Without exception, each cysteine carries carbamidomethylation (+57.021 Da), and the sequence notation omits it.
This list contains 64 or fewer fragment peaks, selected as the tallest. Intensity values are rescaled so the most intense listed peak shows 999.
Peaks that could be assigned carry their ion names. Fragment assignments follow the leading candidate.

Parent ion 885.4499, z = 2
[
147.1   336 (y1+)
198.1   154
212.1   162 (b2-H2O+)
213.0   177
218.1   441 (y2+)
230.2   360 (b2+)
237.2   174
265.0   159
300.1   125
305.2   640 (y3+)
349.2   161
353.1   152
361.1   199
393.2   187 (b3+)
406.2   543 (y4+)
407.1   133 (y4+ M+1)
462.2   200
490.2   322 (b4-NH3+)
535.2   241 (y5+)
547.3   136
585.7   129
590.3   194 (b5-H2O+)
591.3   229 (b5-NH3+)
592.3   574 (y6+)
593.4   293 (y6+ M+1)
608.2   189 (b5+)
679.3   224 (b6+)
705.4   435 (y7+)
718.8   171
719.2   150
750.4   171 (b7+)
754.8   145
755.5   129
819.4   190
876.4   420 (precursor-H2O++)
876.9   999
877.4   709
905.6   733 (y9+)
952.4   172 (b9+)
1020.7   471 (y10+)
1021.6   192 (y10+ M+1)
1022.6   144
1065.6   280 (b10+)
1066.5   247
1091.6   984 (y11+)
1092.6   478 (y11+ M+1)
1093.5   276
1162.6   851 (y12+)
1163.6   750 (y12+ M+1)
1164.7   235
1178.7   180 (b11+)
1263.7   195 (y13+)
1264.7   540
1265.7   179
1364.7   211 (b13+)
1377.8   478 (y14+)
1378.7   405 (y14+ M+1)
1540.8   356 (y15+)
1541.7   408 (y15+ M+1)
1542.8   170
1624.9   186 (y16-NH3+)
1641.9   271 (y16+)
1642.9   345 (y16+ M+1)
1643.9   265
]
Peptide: KTYNTAADSLLGETSAK [high, 99%]
Modified residues: none
Chemical formula: C75H124N20O29
Calculated mass: 1768.8843 Da
Precursor mass error: +0.5 ppm
Backbone bonds with an ion: 16 of 16
Protein match: Probable nucleolar protein 5-2 (NOP5-2, Q9MAB3)
Location: 434-450
Taxon: Arabidopsis thaliana
Observed mass: 1768.885 Da
Termini: one end was not made by the enzyme

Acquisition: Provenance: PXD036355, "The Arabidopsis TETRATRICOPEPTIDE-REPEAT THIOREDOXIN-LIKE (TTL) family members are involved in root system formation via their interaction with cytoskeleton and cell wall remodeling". The sample material stems from Arabidopsis thaliana. Recorded for this sample: material: seedlings (2-week-old); extract: anti-GFP immunoprecipitate. For digestion, trypsin was used. The spectra were recorded on Orbitrap Fusion. Fragment m/z values are accurate only to about 0.5.